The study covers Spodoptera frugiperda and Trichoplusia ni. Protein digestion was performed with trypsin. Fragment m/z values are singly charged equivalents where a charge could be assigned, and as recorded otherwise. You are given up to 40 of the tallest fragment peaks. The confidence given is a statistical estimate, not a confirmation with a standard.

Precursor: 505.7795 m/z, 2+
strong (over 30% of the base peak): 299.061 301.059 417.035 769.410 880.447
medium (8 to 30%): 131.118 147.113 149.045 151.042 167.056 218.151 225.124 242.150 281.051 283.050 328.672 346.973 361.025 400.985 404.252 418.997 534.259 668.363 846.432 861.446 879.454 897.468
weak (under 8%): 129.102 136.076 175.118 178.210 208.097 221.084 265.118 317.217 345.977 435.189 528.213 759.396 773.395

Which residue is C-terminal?
Residue: lysine (K).

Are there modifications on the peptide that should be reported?
None.

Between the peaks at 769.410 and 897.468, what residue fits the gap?
For a gap of 128.058, the match is glutamine (Q), with residue mass 128.059.

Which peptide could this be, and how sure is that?
LQTYTSVAK
Match probability: 99%

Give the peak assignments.
769.410 → y7
880.447 → y8-NH3
242.150 → b2
668.363 → y6
879.454 → y8-H2O
225.124 → b2-NH3
218.151 → y2
147.113 → y1
897.468 → y8
846.432 → b8-H2O
404.252 → y4
317.217 → y3
129.102 → y1-H2O
136.076 → imm Y

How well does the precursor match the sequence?
Since the calculated m/z is 505.7795, the error works out to 0.0 ppm.

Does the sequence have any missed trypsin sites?
Zero missed sites.

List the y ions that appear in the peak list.
y1, y2, y3, y4, y6, y7 and y8.

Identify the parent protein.
SFRICE_008954 (SFRICE_008954, A0A2H1VZQ4, Spodoptera frugiperda), residues 497 to 505; it is shared, with other genes numbering 2.